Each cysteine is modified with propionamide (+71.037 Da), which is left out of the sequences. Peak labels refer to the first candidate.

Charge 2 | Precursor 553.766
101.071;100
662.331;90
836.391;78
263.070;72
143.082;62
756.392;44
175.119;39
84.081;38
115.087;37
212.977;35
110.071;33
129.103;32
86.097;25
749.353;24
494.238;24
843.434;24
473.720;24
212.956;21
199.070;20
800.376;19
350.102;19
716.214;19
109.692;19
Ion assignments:
175.12 → y(1) +R
494.24 → y(4) +FGD
662.33 → y(6) +PA
749.35 → y(7) +S
836.39 → y(8) +S
143.08 → b(2) +AA
473.72 → y(9)-18(2+)
115.09 → a(2)
101.07 → imm(Q)
Proposed sequence: AAQSSPAFGDR
Confidence in the match: 99%
PTMs: none
Formula: C46H71N15O17
Intensity explained: 53%
Bond coverage: 6 of 10
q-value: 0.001
Precursor neutral mass: 1105.517 Da
Cleavage: one end was not made by the enzyme
Order not fixed by the main ion series: P6-A7, F8-D10

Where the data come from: Species: Bos taurus. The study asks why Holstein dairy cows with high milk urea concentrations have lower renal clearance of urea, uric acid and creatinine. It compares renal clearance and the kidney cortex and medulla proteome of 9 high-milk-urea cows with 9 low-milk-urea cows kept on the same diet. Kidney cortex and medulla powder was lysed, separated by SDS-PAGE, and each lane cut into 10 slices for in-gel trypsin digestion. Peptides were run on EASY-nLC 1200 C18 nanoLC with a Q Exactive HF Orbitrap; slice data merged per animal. Experimental condition: strain: German Holstein; material: kidney cortex and medulla; medium: total mixed ration, 15% crude protein. The digest was prepared with trypsin. The instrument was Q Exactive HF.